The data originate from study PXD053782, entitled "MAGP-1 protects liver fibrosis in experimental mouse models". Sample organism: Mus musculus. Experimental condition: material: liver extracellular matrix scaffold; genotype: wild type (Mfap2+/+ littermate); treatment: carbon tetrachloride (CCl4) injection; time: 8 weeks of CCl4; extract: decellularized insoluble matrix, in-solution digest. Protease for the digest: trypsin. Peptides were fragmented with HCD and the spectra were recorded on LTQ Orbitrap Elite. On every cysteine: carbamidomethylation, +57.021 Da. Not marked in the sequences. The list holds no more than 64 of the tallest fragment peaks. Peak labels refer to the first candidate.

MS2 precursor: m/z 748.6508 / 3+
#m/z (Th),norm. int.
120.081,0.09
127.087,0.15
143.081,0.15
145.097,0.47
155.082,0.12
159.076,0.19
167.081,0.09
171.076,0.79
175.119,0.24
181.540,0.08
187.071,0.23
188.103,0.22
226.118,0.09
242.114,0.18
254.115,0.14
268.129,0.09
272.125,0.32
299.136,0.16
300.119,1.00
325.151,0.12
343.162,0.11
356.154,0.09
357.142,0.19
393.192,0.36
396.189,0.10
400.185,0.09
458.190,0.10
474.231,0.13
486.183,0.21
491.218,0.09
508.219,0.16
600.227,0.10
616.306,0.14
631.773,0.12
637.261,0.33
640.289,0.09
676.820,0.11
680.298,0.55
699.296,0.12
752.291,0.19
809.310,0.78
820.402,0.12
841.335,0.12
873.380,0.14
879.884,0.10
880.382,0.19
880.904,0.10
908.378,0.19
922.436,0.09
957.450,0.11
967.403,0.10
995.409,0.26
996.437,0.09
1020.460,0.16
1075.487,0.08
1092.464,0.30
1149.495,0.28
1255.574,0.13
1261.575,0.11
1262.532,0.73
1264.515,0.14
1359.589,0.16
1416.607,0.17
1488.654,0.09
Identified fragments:
internal-GP-CO 127.087
internal-P(ox)G-CO 143.081
internal-GP 155.082
a2 159.076
internal-P(ox)G 171.076
y1 175.119
b2 187.071
internal-AGP 226.118
internal-GPS 242.114
internal-GPP(ox) 268.129
a3 272.125
b3 300.119
internal-GPP(ox)G 325.151
internal-P(ox)GTA 343.162
b4 357.142
y3 393.192
internal-P(ox)GTAG 400.185
a5 458.190
b5 486.183
y4 508.219
y12^2+ 631.773
y5 637.261
y13^2+ 680.298
y6 752.291
y7 809.310
y18^2+ 879.884
y18^2+ 13C 880.382
y8 908.378
y9 995.409
y10 1092.464
y11 1149.495
y12 1262.532
y13 1359.589
y14 1416.607
Peptide: GEP(ox)GEP(ox)GTAGPP(ox)GPSVGDEDSMR (confidence 0.75)